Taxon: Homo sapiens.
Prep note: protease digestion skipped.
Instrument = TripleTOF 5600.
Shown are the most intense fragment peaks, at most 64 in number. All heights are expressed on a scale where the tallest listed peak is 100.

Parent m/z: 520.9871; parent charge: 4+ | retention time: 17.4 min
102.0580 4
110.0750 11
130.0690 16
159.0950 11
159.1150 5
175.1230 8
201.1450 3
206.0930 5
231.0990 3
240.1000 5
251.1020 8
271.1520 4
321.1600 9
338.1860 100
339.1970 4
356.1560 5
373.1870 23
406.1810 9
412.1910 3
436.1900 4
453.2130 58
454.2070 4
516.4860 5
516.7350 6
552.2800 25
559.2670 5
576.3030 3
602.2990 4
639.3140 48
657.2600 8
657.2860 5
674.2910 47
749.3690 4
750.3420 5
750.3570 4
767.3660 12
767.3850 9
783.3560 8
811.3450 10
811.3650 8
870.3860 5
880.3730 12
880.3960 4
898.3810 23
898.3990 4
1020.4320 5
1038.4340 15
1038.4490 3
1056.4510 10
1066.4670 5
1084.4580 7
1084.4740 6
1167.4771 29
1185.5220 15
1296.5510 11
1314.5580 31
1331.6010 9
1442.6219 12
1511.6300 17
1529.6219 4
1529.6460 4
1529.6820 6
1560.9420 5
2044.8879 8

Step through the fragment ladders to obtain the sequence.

Precursor: m/z 520.9871; charge: 4+; neutral mass: 2079.919 Da.

From the C-terminus, the y series, with water plus one proton (19.018) as its origin:
y1 175.1230: +156.1052 = R
y2 338.1860: +163.0630 = Y
y3 453.2130: +115.0270 = D
y4 552.2800: +99.0670 = V
y5 639.3140: +87.0340 = S
y6 767.3660: +128.0520 = Q
Spacing between the final y ion and MH+: 1313.56 = a gap, left open

Start at 1.007 (a proton) and follow the b series from the N-terminus:
b ion 373.1870: +372.1797 = a gap, left open
b ion 559.2670: +186.0800 = W
b ion 674.2910: +115.0240 = D
b ion 811.3450: +137.0540 = H
b ion 898.3810: +87.0360 = S
b ion 1084.4580: +186.0770 = W
b ion 1185.5220: +101.0640 = T
b ion 1314.5580: +129.0360 = E
b ion 1442.6219: +128.0639 = Q
b ion 1529.6460: +87.0241 = S

So far the sequence reads [372.1797 Da]WDHSWTEQSVDYR, with masses in place of the unread parts.

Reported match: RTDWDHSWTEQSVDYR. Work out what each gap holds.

The gap of 372.1797 is RTD, calculated 372.176.
The whole peptide comes to 2079.903 Da, against 2079.919 measured.

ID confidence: 99%
Fragment annotation: 338.1860 (y2), 453.2130 (y3), 639.3140 (y5), 674.2910 (b5), 1314.5580 (b10), 1167.4771 (b9-H2O), 552.2800 (y4), 898.3810 (b7), 373.1870 (b3), 1511.6300 (b12-H2O), 1185.5220 (b9), 1442.6219 (b11), 880.3730 (b7-H2O), 767.3660 (y6), 110.0750 (imm H), 159.0950 (imm W), 1296.5510 (b10-H2O), 811.3450 (b6), 406.1810 (b6++), 321.1600 (y2-NH3), 783.3560 (a6), 175.1230 (y1), 657.2600 (b5-NH3), 1084.4580 (b8), 516.7350 (p-NH3++++), 356.1560 (b3-NH3), 516.4860 (p-H2O++++), 870.3860 (a7), 1066.4670 (b8-H2O), 559.2670 (b4), 750.3420 (y6-NH3), 749.3690 (y6-H2O), 436.1900 (y3-NH3), 1529.6460 (b12), 102.0580 (imm E), 231.0990 (int. TE)